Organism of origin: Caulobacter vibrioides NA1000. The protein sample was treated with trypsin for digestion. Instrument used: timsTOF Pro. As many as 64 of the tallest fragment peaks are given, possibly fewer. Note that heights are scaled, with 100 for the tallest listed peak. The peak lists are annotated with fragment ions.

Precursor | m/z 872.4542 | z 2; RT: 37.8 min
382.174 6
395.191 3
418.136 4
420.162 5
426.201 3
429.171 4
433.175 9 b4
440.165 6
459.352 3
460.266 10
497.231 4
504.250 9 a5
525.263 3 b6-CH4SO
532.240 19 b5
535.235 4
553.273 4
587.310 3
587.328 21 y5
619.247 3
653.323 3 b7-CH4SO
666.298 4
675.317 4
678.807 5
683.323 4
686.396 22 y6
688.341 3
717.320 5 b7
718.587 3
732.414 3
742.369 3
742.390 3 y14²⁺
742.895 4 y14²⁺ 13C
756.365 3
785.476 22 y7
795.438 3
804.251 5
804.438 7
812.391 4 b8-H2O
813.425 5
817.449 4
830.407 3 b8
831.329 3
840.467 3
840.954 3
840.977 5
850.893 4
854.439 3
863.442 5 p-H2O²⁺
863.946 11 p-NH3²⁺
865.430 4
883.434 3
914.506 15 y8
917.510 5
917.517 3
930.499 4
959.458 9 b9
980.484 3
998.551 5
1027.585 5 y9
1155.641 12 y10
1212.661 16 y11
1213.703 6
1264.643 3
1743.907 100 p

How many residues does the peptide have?
Its length is 16 residues.

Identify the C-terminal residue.
Arginine, symbol R.

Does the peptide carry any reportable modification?
Yes, the following: oxidation on M1.

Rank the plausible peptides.
M[+15.9949]LGDVGQIEVVQANVR, 99%

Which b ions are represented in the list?
b4, b5, b7, b8 and b9.